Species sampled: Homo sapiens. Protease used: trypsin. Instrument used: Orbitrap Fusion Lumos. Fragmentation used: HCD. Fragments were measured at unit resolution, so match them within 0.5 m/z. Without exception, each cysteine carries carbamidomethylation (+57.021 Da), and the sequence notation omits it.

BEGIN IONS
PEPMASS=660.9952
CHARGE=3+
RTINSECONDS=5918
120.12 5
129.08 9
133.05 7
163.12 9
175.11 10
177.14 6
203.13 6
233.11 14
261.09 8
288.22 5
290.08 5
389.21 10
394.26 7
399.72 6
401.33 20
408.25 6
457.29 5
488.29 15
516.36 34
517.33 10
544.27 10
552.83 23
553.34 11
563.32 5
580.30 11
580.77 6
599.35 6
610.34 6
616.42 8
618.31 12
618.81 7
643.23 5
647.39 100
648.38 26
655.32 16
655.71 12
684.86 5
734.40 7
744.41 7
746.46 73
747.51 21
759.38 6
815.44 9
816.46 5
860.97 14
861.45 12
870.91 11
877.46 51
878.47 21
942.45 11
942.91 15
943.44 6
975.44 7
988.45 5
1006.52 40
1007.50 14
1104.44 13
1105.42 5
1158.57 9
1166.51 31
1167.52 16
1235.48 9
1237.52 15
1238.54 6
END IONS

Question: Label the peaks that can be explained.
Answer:
* 175.11 = y1+
* 233.11 = a2+
* 261.09 = b2+
* 288.22 = y2+
* 389.21 = b3+
* 401.33 = y3+
* 408.25 = b7++
* 488.29 = b4+ or b8++
* 516.36 = y4+
* 517.33 = y4+ 13C
* 552.83 = b9++
* 599.35 = b5-NH3+
* 610.34 = y10-H2O++
* 616.42 = b5+
* 618.31 = b10++
* 647.39 = y5+
* 648.38 = y5+ 13C
* 655.32 = prec-H2O+++
* 744.41 = b6+
* 746.46 = y6+
* 815.44 = b7+
* 816.46 = b7+ 13C
* 860.97 = y14++
* 877.46 = y7+
* 878.47 = y7+ 13C
* 942.91 = y15++
* 975.44 = b8+
* 988.45 = y8-H2O+
* 1006.52 = y8+
* 1007.50 = y8+ 13C
* 1104.44 = b9+
* 1105.42 = b9+ 13C
* 1166.51 = y9+
* 1167.52 = y9+ 13C
* 1235.48 = b10+
* 1237.52 = y10+
* 1238.54 = y10+ 13C

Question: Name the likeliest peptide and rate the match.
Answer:
* PYKVQQACEMVMDILR (secure, 99%)

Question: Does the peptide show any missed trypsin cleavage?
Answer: The enzyme failed to cut after K3, giving a count of 1.

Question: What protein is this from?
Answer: Far upstream element-binding protein 2 (KHSRP, Q92945), residues 289 to 304.

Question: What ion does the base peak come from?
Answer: Identity of m/z 647.39: y5+ - the last 5 residues (MDILR), charge 1+.

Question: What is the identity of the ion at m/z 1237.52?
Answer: The ion at m/z 1237.52 is y10+, corresponding to the last 10 residues (ACEMVMDILR), charge 1+.